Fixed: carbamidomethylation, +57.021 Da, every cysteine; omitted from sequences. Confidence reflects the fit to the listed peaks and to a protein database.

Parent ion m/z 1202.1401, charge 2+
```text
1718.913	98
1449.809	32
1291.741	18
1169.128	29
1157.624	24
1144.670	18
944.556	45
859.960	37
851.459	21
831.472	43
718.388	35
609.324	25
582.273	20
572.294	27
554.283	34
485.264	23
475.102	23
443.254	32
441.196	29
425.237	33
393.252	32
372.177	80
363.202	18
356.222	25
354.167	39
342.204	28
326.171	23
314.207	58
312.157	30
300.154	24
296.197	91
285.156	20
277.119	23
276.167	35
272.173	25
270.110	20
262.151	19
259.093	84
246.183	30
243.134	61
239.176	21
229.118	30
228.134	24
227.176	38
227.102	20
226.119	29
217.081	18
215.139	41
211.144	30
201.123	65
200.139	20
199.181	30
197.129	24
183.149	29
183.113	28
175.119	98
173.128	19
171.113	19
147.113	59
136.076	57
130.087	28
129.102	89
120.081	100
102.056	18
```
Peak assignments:
mz,ion
102.056,Imm-E
120.081,Imm-F
173.128,a2
175.119,y1
183.113,b2-H2O
201.123,b2
262.151,y2
270.110,internal-PGN(deam)
296.197,b3-H2O
314.207,b3
354.167,internal-LEE-H2O
363.202,y3
372.177,internal-LEE
443.254,internal-SLLE
485.264,internal-LLEE
718.388,y6
831.472,y7
859.960,y16++
944.556,y8
1144.670,y10
1291.741,y11
1449.809,y13
1718.913,y16
Top hit: LSLLEEPGN(deam)GTFTVILNQLTSR
Assignment confidence: 95%
Modified residues: deamidation on N9
Explained intensity: 44%
Protein: Polymeric immunoglobulin receptor (PIGR, P01833)
Position in protein: 413-434
Precursor neutral mass: 2402.266 Da
Order taken from the database: L1-S2, L4-E6, P7-N9, G10-T11, T13-V14, N17-L19

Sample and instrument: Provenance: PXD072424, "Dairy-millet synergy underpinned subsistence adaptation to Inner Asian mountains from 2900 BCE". The sample was obtained from Homo sapiens. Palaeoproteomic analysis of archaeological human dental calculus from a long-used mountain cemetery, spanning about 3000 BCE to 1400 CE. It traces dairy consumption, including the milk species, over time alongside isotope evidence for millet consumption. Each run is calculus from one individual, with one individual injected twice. Conditions of this sample: material: dental calculus; extract: EDTA demineralization, FASP tryptic digest. Digested with trypsin. Run on Q Exactive HF.